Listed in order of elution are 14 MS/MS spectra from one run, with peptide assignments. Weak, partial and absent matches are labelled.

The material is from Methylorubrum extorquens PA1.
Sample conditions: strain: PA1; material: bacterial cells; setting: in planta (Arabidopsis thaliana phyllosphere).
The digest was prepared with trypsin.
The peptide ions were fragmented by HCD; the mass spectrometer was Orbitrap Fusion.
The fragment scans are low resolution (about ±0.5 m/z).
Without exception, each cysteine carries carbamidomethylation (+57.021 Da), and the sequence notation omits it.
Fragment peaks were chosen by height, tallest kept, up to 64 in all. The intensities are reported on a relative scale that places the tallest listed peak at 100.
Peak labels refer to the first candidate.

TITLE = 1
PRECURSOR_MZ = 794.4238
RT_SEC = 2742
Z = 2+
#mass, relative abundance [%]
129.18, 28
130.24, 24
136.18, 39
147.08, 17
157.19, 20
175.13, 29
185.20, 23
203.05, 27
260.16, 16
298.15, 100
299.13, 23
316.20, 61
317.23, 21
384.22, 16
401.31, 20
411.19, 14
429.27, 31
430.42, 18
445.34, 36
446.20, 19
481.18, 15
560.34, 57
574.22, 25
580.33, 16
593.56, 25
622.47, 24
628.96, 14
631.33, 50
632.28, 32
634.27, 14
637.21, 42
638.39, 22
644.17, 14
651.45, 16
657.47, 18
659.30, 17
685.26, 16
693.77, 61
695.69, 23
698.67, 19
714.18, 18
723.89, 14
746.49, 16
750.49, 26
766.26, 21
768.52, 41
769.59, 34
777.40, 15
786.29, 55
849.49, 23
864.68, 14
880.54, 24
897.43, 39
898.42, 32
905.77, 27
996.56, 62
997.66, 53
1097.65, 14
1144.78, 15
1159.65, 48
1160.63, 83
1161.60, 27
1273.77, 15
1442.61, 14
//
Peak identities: [(147.08, "y1 +K"), (260.16, "y2 +I"), (445.34, "y4 +GQ"), (560.34, "y5 +N(deam)"), (631.33, "y6 +A"), (768.52, "y7 +H"), (897.43, "y8 +E"), (996.56, "y9 +V"), (1159.65, "y10 +Y"), (580.33, "y10 2+"), (637.21, "y11 2+ +L"), (693.77, "y12 2+ +L"), (203.05, "b2 +TT"), (316.20, "b3 +L"), (429.27, "b4 +L"), (129.18, "y1-H2O"), (185.20, "b2-H2O"), (298.15, "b3-H2O"), (411.19, "b4-H2O"), (175.13, "a2"), (401.31, "a4"), (786.29, "p-NH3 2+"), (136.18, "imm Y")]
Putative peptide: TTLLYVEHAN(deam)GQIK
P(correct): 95%
Formula: C71H114N18O23
Matched intensity: 50%
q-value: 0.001

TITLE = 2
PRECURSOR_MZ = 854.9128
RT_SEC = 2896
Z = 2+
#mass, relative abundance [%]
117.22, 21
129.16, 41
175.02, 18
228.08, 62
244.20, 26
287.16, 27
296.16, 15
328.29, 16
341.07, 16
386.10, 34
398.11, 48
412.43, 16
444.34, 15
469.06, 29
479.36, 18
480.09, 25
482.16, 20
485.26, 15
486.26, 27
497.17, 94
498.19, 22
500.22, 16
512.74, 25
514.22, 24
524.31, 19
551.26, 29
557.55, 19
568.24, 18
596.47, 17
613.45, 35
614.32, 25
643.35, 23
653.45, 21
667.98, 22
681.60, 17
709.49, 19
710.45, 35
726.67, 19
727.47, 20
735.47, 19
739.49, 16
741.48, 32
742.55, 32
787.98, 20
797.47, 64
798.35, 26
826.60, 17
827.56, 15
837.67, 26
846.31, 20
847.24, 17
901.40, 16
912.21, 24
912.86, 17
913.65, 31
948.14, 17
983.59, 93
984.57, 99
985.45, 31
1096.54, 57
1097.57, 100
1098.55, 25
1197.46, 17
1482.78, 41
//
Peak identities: [(175.02, "y1 +R"), (524.31, "y4 +SYV"), (653.45, "y5 +E"), (710.45, "y6 +G"), (983.59, "y9 +ADS"), (1096.54, "y10 +I"), (741.48, "y14 2+"), (228.08, "b2 +VQ"), (514.22, "b5 +N(deam)GN"), (613.45, "b6 +V"), (726.67, "b7 +I"), (497.17, "b5-NH3"), (596.47, "b6-NH3"), (709.49, "b7-NH3"), (486.26, "a5"), (797.47, "y7 or b8"), (846.31, "p-H2O 2+"), (498.19, "b5-NH3 isotope")]
Putative peptide: VQN(deam)GNVIADSGESYVR
P(correct): 95%
Also possible: VQNGN(deam)VIADSGESYVR, probability 5%
Formula: C71H113N21O28
Matched intensity: 36%

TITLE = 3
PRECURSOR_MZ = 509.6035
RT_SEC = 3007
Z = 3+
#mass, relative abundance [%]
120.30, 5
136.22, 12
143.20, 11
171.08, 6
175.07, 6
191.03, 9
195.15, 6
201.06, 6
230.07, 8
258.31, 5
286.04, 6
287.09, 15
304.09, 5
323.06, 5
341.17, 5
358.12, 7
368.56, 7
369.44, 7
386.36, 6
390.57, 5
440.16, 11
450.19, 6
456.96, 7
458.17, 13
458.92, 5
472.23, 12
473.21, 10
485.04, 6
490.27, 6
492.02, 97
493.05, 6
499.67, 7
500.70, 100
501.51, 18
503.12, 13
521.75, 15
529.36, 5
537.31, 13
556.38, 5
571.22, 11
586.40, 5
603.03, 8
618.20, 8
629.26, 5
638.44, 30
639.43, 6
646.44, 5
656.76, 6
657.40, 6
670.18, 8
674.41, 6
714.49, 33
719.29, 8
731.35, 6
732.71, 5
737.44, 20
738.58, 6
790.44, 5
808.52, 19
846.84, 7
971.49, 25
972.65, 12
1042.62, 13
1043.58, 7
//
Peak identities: [(537.31, "y4"), (638.44, "y5 +T"), (737.44, "y6 +V"), (808.52, "y7 +A"), (971.49, "y8 +Y"), (1042.62, "y9 +A"), (521.75, "y9 2+"), (571.22, "y10 2+ +V"), (714.49, "y13 2+ +N(deam)GN"), (556.38, "b6"), (719.29, "b7 +Y"), (136.22, "imm Y"), (639.43, "y5 isotope"), (738.58, "y6 isotope"), (972.65, "y8 isotope"), (1043.58, "y9 isotope")]
Putative peptide: VN(deam)GNVAYAVTSFRK
P(correct): 90%
Also possible: VNGN(deam)VAYAVTSFRK, probability 10%
Formula: C68H107N19O21
Matched intensity: 30%

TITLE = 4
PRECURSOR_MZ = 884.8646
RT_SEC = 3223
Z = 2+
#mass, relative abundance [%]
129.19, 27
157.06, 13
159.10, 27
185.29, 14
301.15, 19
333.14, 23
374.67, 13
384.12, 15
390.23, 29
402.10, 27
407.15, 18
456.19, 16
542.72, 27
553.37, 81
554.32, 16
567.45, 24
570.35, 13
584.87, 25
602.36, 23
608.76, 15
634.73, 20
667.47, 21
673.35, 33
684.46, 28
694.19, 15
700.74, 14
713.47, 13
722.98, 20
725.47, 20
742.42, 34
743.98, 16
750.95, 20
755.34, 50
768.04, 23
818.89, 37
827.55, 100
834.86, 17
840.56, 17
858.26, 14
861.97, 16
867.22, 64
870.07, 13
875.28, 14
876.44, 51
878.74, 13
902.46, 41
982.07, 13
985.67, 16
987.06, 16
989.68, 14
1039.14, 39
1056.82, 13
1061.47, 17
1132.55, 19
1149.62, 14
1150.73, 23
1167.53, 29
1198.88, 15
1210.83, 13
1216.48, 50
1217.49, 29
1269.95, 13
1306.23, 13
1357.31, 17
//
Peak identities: [(333.14, "y2 +WK"), (390.23, "y3 +G"), (553.37, "y4 +Y"), (755.34, "y6 +SD"), (902.46, "y7 +F"), (1167.53, "y9 +QH"), (684.46, "y11 2+ +AE"), (827.55, "y14 2+ +GND"), (402.10, "b4"), (867.22, "b8"), (1216.48, "b11 +FSD"), (608.76, "b11 2+"), (129.19, "y1-H2O"), (384.12, "b4-H2O"), (456.19, "b5-NH3"), (159.10, "imm W"), (554.32, "y4 isotope"), (1217.49, "b11 isotope")]
Putative peptide: N(deam)GNDAEQHFSDYGWK
P(correct): 95%
Formula: C77H101N21O28
Matched intensity: 43%
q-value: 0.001

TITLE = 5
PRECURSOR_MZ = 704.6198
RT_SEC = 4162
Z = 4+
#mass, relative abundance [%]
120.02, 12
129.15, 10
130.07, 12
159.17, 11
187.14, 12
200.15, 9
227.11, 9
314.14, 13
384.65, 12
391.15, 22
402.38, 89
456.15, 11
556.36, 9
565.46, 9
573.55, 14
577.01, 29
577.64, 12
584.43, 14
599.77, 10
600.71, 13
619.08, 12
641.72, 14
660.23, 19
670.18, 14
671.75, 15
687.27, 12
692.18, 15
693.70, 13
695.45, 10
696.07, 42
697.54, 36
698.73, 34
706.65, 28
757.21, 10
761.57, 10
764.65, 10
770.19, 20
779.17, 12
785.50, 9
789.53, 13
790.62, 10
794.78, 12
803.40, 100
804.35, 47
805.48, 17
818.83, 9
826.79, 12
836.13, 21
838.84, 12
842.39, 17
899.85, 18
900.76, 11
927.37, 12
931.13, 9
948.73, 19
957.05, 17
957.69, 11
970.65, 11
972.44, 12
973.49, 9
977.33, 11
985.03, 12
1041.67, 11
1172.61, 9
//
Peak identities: [(391.15, "y3 +SER"), (803.40, "y7"), (402.38, "y7 2+"), (573.55, "y10 2+ +ENV"), (200.15, "b2 +KA"), (584.43, "b6"), (697.54, "b7 +L"), (779.17, "b15 2+"), (957.05, "b18 2+ +LEN"), (770.19, "b15-H2O 2+"), (120.02, "imm F"), (804.35, "y7 isotope")]
Putative peptide: KALAEALPGKVETTFLENVPEADSER selected as M+1
P(correct): 99%
Formula: C123H200N32O43
Matched intensity: 35%
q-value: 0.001

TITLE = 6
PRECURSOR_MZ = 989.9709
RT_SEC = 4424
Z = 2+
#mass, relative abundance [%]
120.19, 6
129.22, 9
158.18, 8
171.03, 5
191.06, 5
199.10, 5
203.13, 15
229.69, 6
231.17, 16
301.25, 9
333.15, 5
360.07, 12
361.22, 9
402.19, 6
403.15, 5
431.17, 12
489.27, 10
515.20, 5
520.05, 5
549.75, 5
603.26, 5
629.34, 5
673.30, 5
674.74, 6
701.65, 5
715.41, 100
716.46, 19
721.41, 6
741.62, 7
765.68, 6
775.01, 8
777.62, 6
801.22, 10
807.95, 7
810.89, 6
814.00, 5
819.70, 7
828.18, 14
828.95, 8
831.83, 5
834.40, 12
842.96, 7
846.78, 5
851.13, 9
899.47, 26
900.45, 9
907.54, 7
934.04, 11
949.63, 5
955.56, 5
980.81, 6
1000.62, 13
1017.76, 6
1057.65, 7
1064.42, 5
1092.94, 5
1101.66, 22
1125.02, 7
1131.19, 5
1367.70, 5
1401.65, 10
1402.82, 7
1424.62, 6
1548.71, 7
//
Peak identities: [(361.22, "y2 +WR"), (489.27, "y3 +Q"), (715.41, "y5 +PE"), (899.47, "y7 +AL"), (1000.62, "y8 +T"), (1101.66, "y9 +T"), (1401.65, "y12 +N(deam)GQ"), (1548.71, "y13 +F"), (775.01, "y13 2+"), (231.17, "b2 +MV"), (360.07, "b3 +E"), (431.17, "b4 +A"), (158.18, "y1-NH3"), (203.13, "a2"), (120.19, "imm F"), (716.46, "y5 isotope"), (900.45, "y7 isotope"), (1402.82, "y12 isotope")]
Putative peptide: MVEAFN(deam)GQTTALPEQWR
P(correct): 90%
Also possible: MVEAFNGQ(deam)TTALPEQWR, probability 5%
Formula: C87H131N23O28S
Matched intensity: 51%
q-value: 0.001

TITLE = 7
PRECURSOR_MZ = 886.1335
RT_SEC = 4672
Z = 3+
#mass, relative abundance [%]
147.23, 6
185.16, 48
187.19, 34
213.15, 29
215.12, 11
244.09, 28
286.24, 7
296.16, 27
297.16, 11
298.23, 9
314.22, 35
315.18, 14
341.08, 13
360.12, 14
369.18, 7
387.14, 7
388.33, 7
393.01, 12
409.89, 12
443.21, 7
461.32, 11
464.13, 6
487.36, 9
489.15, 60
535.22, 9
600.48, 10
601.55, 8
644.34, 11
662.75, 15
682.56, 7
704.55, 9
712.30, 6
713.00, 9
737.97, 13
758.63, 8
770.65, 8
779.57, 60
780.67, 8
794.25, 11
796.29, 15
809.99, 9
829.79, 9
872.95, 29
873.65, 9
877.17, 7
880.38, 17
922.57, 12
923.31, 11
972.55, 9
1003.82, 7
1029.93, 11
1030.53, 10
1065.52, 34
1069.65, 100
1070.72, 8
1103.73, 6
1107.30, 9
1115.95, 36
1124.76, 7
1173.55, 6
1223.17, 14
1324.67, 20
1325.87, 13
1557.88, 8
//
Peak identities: [(147.23, "y1 +K"), (244.09, "y2 +P"), (644.34, "y6"), (1324.67, "y12"), (662.75, "y12 2+"), (712.30, "y13 2+ +V"), (794.25, "y14 2+ +Y"), (829.79, "y15 2+ +A"), (872.95, "y16 2+ +S"), (922.57, "y17 2+ +V"), (1029.93, "y19 2+ +DV"), (1065.52, "y20 2+ +A"), (1115.95, "y21 2+ +T"), (213.15, "b2 +LV"), (314.22, "b3 +T"), (296.16, "b3-H2O"), (185.16, "a2"), (286.24, "a3"), (880.38, "p-H2O 3+"), (1325.87, "y12 isotope")]
Putative peptide: LVTLTADVVSAYVSN(deam)NHVQSAELPK
P(correct): 45%
Also possible: LVTLTADVVSAYVSNN(deam)HVQSAELPK, probability 45%; LVTLTADVVSAYVSNNHVQ(deam)SAELPK, probability 5%

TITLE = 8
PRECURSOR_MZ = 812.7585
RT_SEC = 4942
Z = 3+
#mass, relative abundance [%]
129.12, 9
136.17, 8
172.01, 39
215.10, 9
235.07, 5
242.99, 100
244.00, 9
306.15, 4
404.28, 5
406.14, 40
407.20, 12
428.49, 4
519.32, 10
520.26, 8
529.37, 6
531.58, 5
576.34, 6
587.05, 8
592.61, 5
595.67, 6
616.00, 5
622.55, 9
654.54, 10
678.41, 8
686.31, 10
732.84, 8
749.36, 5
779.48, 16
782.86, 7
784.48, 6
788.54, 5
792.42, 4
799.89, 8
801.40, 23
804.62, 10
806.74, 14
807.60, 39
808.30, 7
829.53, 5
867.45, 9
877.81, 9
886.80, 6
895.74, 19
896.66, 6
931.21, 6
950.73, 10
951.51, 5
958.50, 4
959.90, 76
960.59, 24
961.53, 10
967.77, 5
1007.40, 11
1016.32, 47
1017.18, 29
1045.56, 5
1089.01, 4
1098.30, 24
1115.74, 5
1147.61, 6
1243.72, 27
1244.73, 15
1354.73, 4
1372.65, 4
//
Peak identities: [(404.28, "y4"), (654.54, "y6 +HI"), (1243.72, "y11"), (622.55, "y11 2+"), (529.37, "y14 3+ +TIK"), (867.45, "y15 2+ +F"), (895.74, "y16 2+ +G"), (931.21, "y17 2+ +A"), (959.90, "y18 2+ +G"), (1016.32, "y19 2+ +L"), (779.48, "y22 3+ +AAY"), (172.01, "b2 +(carb)-GA"), (242.99, "b3 +A"), (406.14, "b4 +Y"), (519.32, "b5 +L"), (576.34, "b6 +G"), (960.59, "b18 2+"), (129.12, "y1-H2O"), (1354.73, "y12-NH3"), (784.48, "y14-H2O 2+"), (950.73, "y18-H2O 2+"), (215.10, "a3"), (686.31, "b8-H2O or y12 2+"), (806.74, "p-H2O 3+"), (136.17, "imm Y"), (407.20, "b4 isotope"), (1244.73, "y11 isotope")]
Putative peptide: (carb)-GAAYLGAGFTIKPTFEDHIGSLK
P(correct): 85%
Formula: C112H170N28O33
Matched intensity: 63%
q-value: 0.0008

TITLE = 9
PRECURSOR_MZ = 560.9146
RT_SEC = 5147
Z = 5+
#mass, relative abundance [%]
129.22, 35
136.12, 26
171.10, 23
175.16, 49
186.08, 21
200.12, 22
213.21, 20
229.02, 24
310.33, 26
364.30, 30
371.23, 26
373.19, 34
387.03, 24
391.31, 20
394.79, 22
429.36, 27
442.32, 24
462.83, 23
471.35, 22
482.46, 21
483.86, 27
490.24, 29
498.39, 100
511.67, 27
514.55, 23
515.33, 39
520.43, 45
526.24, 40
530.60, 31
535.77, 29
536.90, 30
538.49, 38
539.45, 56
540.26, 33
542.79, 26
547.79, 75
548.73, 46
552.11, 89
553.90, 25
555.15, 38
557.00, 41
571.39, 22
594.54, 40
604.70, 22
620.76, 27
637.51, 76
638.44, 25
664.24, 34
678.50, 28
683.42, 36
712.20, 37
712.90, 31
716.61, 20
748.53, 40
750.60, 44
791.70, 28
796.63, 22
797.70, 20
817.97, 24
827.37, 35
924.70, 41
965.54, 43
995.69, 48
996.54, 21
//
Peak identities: [(175.16, "y1 +R"), (683.42, "y5"), (796.63, "y6 +L"), (924.70, "y8 +GA"), (462.83, "y8 2+"), (995.69, "y9 +A"), (604.70, "y11 2+ +IV"), (791.70, "y15 2+"), (827.37, "y16 2+ +A"), (552.11, "y16 3+"), (594.54, "y18 3+ +GA"), (538.49, "b5"), (637.51, "b6 +V"), (750.60, "b7 +L"), (482.46, "b9 2+ +VN"), (539.45, "b11 2+ +GG"), (520.43, "b5-H2O"), (638.44, "b6 isotope"), (996.54, "y9 isotope")]
Putative peptide: (carb)-GKPIVVLVNGGAASASEIVAGALQDHKR
P(correct): 75%

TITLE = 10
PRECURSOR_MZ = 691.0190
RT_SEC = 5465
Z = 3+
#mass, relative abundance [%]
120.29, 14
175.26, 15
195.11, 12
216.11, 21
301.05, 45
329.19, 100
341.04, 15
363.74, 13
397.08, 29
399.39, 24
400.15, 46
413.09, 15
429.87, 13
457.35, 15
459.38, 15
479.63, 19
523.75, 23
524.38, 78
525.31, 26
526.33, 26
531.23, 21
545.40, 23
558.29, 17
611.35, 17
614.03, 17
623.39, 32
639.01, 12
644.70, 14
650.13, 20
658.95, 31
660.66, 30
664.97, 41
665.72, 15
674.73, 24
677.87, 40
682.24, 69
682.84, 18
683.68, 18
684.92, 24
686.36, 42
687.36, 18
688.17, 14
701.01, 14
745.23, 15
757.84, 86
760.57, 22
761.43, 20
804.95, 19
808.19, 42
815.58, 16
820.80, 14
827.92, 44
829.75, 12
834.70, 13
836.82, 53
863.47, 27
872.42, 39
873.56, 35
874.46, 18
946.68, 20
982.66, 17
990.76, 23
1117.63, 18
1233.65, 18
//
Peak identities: [(175.26, "y1 +R"), (524.38, "y4 +PHD"), (623.39, "y5 +V"), (760.57, "y6 +H"), (873.56, "y7 +L"), (1117.63, "y9 +LM"), (757.84, "y13 2+"), (808.19, "y14 2+ +T"), (836.82, "y15 2+ +G"), (872.42, "y16 2+ +A"), (216.11, "b2 +(carb)-GD"), (329.19, "b3 +L"), (400.15, "b4 +A"), (457.35, "b5 +G"), (558.29, "b6 +T"), (525.31, "y4 isotope"), (874.46, "y7 isotope")]
Putative peptide: (carb)-GDLAGTPLADLMLHVPHDR
P(correct): 90%
Formula: C89H143N27O28S
Matched intensity: 39%
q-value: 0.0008

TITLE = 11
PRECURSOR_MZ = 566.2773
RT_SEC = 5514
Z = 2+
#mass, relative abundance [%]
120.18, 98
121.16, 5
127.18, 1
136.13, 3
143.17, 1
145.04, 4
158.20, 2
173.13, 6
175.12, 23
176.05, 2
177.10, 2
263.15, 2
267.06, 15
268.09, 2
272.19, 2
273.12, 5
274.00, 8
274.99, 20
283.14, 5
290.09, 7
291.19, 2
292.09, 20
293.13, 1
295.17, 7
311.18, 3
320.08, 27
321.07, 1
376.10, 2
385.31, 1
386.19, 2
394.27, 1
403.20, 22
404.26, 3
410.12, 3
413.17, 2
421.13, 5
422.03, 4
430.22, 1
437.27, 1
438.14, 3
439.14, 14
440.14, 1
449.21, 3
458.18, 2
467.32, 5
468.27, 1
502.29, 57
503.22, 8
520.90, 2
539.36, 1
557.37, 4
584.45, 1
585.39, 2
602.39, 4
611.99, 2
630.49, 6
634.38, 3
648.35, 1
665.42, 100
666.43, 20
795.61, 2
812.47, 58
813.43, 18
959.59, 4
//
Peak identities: [(175.12, "y1 +R"), (290.09, "y2 +D"), (403.20, "y3 +L"), (502.29, "y4 +V"), (665.42, "y5 +Y"), (812.47, "y6 +F"), (959.59, "y7 +F"), (173.13, "b2 +N(deam)G"), (320.08, "b3 +F"), (467.32, "b4 +F"), (273.12, "y2-NH3"), (449.21, "b4-H2O"), (145.04, "a2"), (292.09, "a3"), (439.14, "a4"), (557.37, "p-H2O 2+"), (120.18, "imm F"), (136.13, "imm Y"), (404.26, "y3 isotope"), (468.27, "b4 isotope"), (503.22, "y4 isotope"), (666.43, "y5 isotope"), (813.43, "y6 isotope")]
Putative peptide: N(deam)GFFYVLDR
P(correct): 99%
Formula: C54H74N12O15
Matched intensity: 79%
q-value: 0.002

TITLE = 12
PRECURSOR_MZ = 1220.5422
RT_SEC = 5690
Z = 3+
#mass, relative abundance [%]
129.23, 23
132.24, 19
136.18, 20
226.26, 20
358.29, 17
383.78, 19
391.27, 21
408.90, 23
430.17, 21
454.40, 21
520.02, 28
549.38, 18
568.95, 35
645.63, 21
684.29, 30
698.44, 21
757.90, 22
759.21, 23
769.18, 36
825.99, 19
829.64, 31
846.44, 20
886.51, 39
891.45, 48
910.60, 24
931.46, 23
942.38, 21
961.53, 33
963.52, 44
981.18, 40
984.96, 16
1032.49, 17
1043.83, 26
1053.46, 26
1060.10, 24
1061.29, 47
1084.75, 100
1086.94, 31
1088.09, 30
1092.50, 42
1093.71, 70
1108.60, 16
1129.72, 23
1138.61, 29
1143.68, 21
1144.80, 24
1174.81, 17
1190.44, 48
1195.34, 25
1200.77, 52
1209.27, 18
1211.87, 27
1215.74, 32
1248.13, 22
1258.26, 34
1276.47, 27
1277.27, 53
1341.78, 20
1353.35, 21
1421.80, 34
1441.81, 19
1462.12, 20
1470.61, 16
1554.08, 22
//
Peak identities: [(358.29, "y3 +NPK"), (829.64, "y7"), (1470.61, "y13"), (1043.83, "y18 2+"), (1092.50, "y19 2+ +P"), (1441.81, "y24 2+"), (961.53, "y24 3+"), (1129.72, "y28 3+"), (963.52, "b9"), (1258.26, "b21 2+"), (129.23, "y1-H2O"), (226.26, "y2-H2O"), (759.21, "b8-H2O"), (136.18, "imm Y")]
Putative peptide: TGGGCTWGWFSYDPKLDLM(ox)YYGSGNPSTWNPK selected as M+1
P(correct): 85%
Formula: C167H228N40O50S2
Matched intensity: 20%
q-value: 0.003

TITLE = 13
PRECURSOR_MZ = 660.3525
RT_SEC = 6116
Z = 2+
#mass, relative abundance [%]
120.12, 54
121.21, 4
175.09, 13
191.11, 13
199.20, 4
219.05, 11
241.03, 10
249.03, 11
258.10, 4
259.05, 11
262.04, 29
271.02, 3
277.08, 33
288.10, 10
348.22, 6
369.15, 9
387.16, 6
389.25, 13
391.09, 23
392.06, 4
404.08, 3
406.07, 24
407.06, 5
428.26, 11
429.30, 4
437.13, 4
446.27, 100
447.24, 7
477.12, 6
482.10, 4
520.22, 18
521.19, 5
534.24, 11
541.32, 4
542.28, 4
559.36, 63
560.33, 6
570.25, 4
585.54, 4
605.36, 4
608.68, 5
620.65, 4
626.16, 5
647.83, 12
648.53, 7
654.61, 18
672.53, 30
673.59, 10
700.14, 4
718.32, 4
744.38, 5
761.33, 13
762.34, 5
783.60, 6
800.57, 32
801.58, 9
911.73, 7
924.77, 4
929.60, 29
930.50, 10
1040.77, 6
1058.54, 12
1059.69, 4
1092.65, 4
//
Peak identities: [(175.09, "y1 +R"), (288.10, "y2 +L"), (389.25, "y3 +T"), (446.27, "y4 +G"), (559.36, "y5 +L"), (672.53, "y6 +L"), (800.57, "y7 +Q"), (929.60, "y8 +E"), (1058.54, "y9 +E"), (262.04, "b2 +(carb)-AF"), (391.09, "b3 +E"), (520.22, "b4 +E"), (761.33, "b6 +QL"), (428.26, "y4-H2O"), (541.32, "y5-H2O"), (744.38, "b6-NH3"), (120.12, "imm F"), (392.06, "b3 isotope"), (447.24, "y4 isotope"), (521.19, "b4 isotope"), (560.33, "y5 isotope"), (673.59, "y6 isotope"), (762.34, "b6 isotope"), (801.58, "y7 isotope"), (930.50, "y8 isotope"), (1059.69, "y9 isotope")]
Putative peptide: (carb)-AFEEQLLGTLR
P(correct): 90%
Formula: C58H94N16O19
Matched intensity: 64%
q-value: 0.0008

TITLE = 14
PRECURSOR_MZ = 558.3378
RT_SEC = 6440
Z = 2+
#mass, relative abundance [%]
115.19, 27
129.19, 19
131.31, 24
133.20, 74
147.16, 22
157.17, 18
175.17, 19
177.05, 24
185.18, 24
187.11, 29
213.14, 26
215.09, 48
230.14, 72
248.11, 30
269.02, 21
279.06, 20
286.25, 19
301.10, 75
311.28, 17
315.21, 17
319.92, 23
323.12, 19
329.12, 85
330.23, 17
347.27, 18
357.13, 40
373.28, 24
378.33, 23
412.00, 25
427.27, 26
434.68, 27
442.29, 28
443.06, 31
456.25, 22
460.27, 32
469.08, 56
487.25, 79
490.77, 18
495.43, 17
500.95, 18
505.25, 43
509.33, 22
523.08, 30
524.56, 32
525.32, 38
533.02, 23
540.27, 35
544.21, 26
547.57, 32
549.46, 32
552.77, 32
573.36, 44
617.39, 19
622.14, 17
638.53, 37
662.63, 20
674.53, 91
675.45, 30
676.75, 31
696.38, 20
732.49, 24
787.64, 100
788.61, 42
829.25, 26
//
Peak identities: [(147.16, "y1 +K"), (248.11, "y2 +T"), (347.27, "y3 +V"), (460.27, "y4 +L"), (573.36, "y5 +L"), (674.53, "y6 +T"), (787.64, "y7 +L"), (230.14, "b2 +(carb)-AD"), (329.12, "b3 +V"), (301.10, "a3"), (442.29, "b4 or y4-H2O"), (549.46, "p-H2O 2+"), (675.45, "y6 isotope"), (788.61, "y7 isotope")]
Putative peptide: (carb)-ADVLTLLVTK
P(correct): 80%